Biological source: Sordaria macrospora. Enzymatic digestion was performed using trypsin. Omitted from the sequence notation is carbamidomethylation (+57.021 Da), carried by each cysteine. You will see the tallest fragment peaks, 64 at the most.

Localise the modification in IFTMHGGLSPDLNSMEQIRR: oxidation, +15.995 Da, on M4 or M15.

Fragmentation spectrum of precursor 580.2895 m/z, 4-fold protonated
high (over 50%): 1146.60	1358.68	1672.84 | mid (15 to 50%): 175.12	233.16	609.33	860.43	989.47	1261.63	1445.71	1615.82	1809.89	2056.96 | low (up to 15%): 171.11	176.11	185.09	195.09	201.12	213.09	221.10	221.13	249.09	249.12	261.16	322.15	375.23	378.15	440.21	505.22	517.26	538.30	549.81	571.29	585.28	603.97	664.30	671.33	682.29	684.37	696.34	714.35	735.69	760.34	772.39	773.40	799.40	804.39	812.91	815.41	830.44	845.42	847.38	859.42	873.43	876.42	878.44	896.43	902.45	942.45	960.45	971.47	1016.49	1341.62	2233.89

y9 at 1146.60, y11 at 1358.68 and y15 at 1672.84 can be explained by M4 but not by M15. With the modification at M4, the peptide reads IFTM[+15.9949]HGGLSPDLNSMEQIRR.

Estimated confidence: firm
Fragment annotation:
175.12: y1
185.09: int SP
195.09: int HG
201.12: int LS
213.09: int PD
221.13: int FT-28
233.16: a2
249.09: int TM[+15.9949]
249.12: int FT
261.16: b2
517.26: y8(2+)
603.97: y16(3+)
671.33: y11-17(2+)
684.37: y5-17
696.34: b7-64
714.35: y12-18(2+)
735.69: y19(3+)
760.34: b7
799.40: y14-18(2+)
815.41: y6-17
873.43: b8
902.45: y7-17
942.45: b9-18
960.45: b9
1016.49: y8-17
1146.60: y9
1261.63: y10
1358.68: y11
1445.71: y12
1615.82: y14
1672.84: y15
1809.89: y16